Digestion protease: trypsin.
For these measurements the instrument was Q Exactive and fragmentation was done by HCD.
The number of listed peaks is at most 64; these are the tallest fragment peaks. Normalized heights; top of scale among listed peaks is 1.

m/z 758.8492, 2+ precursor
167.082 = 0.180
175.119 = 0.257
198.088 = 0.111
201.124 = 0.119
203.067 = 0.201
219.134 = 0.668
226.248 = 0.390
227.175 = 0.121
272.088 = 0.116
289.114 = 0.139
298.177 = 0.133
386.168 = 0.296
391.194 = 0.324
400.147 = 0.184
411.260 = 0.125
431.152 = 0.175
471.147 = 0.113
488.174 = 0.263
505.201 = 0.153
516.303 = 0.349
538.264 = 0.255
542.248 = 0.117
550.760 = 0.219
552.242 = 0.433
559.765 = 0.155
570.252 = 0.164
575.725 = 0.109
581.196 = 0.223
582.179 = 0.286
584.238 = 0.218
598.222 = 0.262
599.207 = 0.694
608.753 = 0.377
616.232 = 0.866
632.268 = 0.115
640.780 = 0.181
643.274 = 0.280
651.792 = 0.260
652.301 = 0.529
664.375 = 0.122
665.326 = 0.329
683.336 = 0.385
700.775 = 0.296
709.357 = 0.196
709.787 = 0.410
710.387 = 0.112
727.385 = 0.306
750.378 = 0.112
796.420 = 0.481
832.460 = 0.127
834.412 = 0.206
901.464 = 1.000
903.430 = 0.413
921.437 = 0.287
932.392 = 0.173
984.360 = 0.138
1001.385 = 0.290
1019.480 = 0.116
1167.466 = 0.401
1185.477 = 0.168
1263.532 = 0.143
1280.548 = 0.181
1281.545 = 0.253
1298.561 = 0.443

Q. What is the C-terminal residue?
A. It is serine (S).

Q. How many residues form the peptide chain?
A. It contains 15 residues.

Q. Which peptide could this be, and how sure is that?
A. DSNNGQPSSNPSLIS
Confidence: 99%
Other possibilities: none

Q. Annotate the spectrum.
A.
- 219.134: y2
- 516.303: y5
- 901.464: y9
- 203.067: b2
- 431.152: b4
- 488.174: b5
- 616.232: b6
- 1001.385: b10
- 1185.477: b12
- 1298.561: b13
- 201.124: y2-H2O
- 471.147: b5-NH3
- 598.222: b6-H2O
- 599.207: b6-NH3
- 984.360: b10-NH3
- 1167.466: b12-H2O
- 1280.548: b13-H2O
- 1281.545: b13-NH3
- 289.114: a3
- 298.177: internal-PSL
- 386.168: internal-PSSN
- 411.260: internal-PSLI
- 570.252: internal-PSSNPS